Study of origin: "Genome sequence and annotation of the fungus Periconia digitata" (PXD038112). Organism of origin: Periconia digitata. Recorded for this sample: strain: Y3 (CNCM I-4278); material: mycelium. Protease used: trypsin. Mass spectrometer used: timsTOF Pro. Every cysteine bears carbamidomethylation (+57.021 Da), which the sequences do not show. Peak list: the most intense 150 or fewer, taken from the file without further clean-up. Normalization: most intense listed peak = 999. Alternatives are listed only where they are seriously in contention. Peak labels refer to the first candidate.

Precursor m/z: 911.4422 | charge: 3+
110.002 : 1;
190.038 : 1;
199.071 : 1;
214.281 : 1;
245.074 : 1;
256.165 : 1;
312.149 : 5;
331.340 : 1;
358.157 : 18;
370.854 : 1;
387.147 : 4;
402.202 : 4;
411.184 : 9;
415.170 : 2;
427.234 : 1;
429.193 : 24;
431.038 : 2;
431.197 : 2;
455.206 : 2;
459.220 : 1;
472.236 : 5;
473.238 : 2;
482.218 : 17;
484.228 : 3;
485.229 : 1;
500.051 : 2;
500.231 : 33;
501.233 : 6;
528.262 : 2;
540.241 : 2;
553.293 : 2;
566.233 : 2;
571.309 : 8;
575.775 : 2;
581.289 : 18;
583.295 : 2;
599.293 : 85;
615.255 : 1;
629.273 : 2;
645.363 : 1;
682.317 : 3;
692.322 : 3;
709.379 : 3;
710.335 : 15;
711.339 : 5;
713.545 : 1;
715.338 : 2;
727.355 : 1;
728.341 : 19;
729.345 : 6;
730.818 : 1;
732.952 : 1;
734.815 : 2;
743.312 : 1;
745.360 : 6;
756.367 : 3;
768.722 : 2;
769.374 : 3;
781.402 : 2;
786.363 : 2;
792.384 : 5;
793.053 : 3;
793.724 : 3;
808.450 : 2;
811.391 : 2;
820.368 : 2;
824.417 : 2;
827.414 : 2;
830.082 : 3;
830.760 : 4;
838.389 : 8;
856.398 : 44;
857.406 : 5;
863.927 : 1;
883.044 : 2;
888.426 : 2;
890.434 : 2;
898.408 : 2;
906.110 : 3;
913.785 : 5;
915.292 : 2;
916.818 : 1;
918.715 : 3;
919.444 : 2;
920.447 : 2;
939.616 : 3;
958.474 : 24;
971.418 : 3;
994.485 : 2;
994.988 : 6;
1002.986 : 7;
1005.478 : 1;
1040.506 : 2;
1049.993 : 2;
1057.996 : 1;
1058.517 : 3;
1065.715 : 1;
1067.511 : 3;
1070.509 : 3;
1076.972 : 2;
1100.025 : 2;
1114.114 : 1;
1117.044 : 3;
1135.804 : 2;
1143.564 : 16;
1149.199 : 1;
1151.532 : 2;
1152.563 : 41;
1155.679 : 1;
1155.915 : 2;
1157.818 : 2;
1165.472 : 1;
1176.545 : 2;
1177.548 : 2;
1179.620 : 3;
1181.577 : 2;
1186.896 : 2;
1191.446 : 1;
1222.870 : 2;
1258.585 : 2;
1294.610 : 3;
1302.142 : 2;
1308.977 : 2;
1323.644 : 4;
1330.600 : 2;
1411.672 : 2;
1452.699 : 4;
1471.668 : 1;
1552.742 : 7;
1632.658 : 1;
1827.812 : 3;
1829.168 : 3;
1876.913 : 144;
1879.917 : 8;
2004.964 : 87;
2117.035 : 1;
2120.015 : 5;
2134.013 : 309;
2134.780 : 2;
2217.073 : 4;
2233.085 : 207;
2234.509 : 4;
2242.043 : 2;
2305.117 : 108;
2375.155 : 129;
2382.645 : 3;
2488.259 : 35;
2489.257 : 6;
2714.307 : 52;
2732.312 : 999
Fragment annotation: 245.074 = b2; 256.165 = int(IAA); 358.157 = b3; 411.184 = b4-H2O; 429.193 = b4; 472.236 = a5; 473.238 = a5 isotope; 482.218 = b5-H2O; 500.231 = b5; 501.233 = b5 isotope; 581.289 = b6-H2O; 599.293 = b6; 710.335 = b7-H2O; 711.339 = b7-H2O isotope; 728.341 = b7; 729.345 = b7 isotope; 792.384 = y22 3+; 824.417 = y15-NH3 2+; 830.082 = y23 3+; 838.389 = b15 2+; 856.398 = b8; 857.406 = b8 isotope; 890.434 = y16 2+; 958.474 = y9; 994.485 = y18-NH3 2+; 1002.986 = y18 2+; 1067.511 = y19 2+; 1117.044 = y20 2+; 1143.564 = y21-H2O 2+; 1152.563 = y21 2+; 1302.142 = y24 2+; 1323.644 = y12; 1452.699 = y13; 1876.913 = y17; 2004.964 = y18; 2134.013 = y19; 2233.085 = y20; 2375.155 = y22; 2488.259 = y23; 2489.257 = y23 isotope; 2732.312 = precursor
Plausible peptides:
1) EDIAAVEQPDIVEEHVPSEQLEGAK (fairly high, 90%)
Modified residues: none; Precursor mass error: -5.1 ppm; Share of listed intensity explained: 85%; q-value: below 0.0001; From protein: Mucin-7 (PDIGIT_LOCUS8812, A0A9W4UIQ4); Position in protein: 683-707; Residues the ladder does not order: D10-V12, E14-H15, P17-K25